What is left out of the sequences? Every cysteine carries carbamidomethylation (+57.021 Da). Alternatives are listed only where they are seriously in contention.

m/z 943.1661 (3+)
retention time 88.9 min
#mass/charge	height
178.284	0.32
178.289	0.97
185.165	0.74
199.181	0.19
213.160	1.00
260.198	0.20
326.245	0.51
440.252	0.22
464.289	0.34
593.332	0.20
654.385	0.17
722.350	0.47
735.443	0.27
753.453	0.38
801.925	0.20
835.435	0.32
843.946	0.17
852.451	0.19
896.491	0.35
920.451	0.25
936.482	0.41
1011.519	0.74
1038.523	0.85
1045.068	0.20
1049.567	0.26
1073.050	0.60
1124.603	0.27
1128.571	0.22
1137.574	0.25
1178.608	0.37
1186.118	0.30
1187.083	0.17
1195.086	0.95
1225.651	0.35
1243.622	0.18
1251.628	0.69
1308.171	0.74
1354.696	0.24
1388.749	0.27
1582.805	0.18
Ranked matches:
1) VLLLDEPTNHLDIETIDW[+3.9949]LEGFLK	0.90
Molecular formula: C130H203N29O41 | Monoisotopic mass: 2826.4691 Da | Share of listed intensity explained: 57% | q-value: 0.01 | Source protein: ATP-binding protein Uup (uup, P43672) | Organism: Escherichia coli | Observed mass: 2826.476 Da | Residues whose order the peaks leave open: V1-L2, P7-L11, D12-I13, W18-L19, G21-F22, L23-K24
Fragment ions:
260.198	y2 +LK
464.289	y4 +GF
593.332	y5 +E
896.491	y7 +W[+3.9949]L
1011.519	y8 +D
1124.603	y9 +I
1225.651	y10 +T
1354.696	y11 +E
1582.805	y13 +DI
1073.050	y18(2+)
1137.574	y19(2+) +E
1195.086	y20(2+) +D
1251.628	y21(2+) +L
1308.171	y22(2+) +L
213.160	b2 +VL
326.245	b3 +L
801.925	b14(2+)
852.451	b15(2+) +T
1128.571	y19-H2O(2+)
185.165	a2

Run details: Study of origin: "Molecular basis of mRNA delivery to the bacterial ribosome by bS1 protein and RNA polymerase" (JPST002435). Source organism: Escherichia coli. Experimental condition: fraction: peptide SEC fraction 6. The protein sample was treated with trypsin for digestion. The measurements used Orbitrap Fusion Lumos as the mass spectrometer and HCD for fragmentation.